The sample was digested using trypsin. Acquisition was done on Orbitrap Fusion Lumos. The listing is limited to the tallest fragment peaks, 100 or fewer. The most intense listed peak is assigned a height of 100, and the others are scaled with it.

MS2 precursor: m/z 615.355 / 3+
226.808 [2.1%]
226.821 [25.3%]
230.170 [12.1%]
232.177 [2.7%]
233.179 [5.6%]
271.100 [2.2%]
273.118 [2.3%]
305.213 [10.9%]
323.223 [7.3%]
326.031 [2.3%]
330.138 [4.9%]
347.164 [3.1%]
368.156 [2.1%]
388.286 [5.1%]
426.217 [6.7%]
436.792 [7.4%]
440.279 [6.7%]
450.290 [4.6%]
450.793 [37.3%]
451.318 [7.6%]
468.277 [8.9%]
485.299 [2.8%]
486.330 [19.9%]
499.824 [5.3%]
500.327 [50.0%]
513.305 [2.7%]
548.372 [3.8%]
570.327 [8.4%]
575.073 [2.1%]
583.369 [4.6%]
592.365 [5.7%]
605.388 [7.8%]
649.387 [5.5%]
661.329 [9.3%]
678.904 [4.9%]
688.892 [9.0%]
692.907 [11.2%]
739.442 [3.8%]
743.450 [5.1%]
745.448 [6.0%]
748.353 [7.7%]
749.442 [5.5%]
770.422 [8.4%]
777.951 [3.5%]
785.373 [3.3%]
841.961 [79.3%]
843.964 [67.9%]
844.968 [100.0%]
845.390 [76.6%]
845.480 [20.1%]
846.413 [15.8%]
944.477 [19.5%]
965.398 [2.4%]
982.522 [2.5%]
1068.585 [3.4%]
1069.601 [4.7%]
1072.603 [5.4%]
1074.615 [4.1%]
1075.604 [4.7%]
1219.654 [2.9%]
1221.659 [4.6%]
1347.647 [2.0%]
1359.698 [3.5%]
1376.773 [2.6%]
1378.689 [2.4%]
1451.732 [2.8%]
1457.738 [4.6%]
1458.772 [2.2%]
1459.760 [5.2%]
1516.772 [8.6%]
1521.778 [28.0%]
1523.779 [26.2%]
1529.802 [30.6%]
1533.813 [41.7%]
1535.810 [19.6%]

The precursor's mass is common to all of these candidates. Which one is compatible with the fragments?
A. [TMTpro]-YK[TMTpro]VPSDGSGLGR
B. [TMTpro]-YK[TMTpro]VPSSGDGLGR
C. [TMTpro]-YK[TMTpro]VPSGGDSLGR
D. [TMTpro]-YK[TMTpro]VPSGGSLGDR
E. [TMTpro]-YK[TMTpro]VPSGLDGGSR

D.

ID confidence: 99%
Assigned peaks: 273.118 -> y2-NH3+ | 305.213 -> whole tag | 330.138 -> y3-NH3+ | 347.164 -> y3+ | 440.279 -> a1+ | 450.793 -> b2++ | 468.277 -> b1+ | 500.327 -> b3++ | 583.369 -> b5-H2O++ | 592.365 -> b5++ | 649.387 -> b7++ | 661.329 -> y7+ | 688.892 -> y11++ | 692.907 -> b8++ | 748.353 -> y8+ | 749.442 -> b9++ | 777.951 -> b10++ | 944.477 -> y10+ | 1376.773 -> y11+